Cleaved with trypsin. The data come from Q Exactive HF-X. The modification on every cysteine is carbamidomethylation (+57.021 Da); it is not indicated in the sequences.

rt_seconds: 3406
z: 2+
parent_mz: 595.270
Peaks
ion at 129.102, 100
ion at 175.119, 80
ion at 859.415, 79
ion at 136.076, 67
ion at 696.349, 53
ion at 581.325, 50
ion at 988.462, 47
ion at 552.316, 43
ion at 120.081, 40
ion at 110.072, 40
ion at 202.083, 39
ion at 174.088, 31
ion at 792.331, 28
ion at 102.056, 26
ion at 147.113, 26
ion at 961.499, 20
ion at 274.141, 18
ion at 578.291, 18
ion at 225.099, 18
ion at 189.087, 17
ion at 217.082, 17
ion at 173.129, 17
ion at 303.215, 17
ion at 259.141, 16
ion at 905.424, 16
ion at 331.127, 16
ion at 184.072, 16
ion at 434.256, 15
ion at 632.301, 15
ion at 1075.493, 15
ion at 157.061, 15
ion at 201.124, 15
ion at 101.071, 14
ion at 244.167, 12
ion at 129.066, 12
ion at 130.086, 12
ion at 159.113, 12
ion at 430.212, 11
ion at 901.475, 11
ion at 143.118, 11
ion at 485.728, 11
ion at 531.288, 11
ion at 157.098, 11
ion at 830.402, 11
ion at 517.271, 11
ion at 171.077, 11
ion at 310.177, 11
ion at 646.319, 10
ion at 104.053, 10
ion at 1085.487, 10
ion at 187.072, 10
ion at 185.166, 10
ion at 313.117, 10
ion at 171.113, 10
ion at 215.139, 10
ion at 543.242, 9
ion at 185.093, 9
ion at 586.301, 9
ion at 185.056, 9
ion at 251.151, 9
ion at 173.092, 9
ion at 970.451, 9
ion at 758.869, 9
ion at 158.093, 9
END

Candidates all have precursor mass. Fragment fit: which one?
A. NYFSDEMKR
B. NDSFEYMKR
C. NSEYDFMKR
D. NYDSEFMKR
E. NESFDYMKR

Option C. Number of matched b and y ions: 4 for A, 4 for B, 11 for C, 5 for D and 7 for E.

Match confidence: very strong, 99%
Identified fragments:
175.12: y1
303.22: y2
434.26: y3
581.33: y4
696.35: y5
859.42: y6
430.21: y6(2+)
988.46: y7
1075.49: y8
202.08: b2
331.13: b3
158.09: y1-17
970.45: y7-18
485.73: y7-18(2+)
184.07: b2-18
185.06: b2-17
313.12: b3-18
174.09: a2
189.09: SE-28 internal
217.08: SE internal
102.06: E immonium
104.05: M immonium
120.08: F immonium
136.08: Y immonium